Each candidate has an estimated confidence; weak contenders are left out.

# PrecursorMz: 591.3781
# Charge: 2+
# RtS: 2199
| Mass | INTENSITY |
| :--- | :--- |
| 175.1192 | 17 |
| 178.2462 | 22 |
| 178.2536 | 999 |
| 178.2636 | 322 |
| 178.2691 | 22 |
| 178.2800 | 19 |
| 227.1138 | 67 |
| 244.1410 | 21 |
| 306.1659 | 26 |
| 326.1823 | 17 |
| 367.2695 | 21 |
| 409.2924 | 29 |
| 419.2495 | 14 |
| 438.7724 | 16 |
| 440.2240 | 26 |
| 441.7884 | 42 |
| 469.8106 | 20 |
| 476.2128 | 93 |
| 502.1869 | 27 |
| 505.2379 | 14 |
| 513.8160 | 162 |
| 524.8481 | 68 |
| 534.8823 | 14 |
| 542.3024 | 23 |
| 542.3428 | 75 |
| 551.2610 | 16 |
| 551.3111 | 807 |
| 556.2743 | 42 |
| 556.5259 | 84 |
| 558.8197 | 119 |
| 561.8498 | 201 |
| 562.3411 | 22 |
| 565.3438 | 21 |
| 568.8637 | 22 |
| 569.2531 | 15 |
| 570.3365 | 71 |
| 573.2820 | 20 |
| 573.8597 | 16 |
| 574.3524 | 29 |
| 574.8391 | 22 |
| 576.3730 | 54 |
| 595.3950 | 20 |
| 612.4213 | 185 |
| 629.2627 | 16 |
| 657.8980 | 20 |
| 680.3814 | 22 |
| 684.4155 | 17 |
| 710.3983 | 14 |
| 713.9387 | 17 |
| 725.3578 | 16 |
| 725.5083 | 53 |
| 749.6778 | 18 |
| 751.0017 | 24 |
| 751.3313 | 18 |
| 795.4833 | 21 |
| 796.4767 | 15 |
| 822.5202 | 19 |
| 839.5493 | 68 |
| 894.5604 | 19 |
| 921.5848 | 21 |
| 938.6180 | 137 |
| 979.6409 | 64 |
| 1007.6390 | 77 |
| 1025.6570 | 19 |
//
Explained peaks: 175.1192 -> y1, 612.4213 -> y5, 725.5083 -> y6, 839.5493 -> y7, 938.6180 -> y8, 469.8106 -> y8 2+, 244.1410 -> b2, 570.3365 -> b5, 795.4833 -> b7, 894.5604 -> b8, 1007.6390 -> b9, 595.3950 -> y5-NH3, 822.5202 -> y7-NH3, 921.5848 -> y8-NH3, 227.1138 -> b2-NH3, 326.1823 -> b3-NH3, 440.2240 -> b4-NH3, 438.7724 -> b8-H2O 2+, 542.3428 -> a5, 979.6409 -> a9
Interpretation: SRVNIPKVLR - 0.99
Formula: C52H96N18O13
Theoretical neutral mass: 1180.7404 Da
Precursor mass error: +1.0 ppm
Matched intensity: 22%
Bond coverage: 7 of 9
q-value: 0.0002
Precursor neutral mass: 1180.742 Da
Order not fixed by the main ion series: S1-R2, P6-K7

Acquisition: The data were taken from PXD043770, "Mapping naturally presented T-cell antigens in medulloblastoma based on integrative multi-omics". This one is from Homo sapiens. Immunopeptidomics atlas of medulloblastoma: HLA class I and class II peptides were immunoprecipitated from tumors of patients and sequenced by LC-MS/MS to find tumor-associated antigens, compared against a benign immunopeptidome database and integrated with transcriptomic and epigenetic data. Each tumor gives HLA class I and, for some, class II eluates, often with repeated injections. Conditions of this sample: material: brain tumor tissue; clinical group: medulloblastoma; extract: HLA class I immunoprecipitation (W6/32). The analysis was done without digesting the sample with a protease. For these measurements the instrument was Orbitrap Fusion Lumos and fragmentation was done by CID.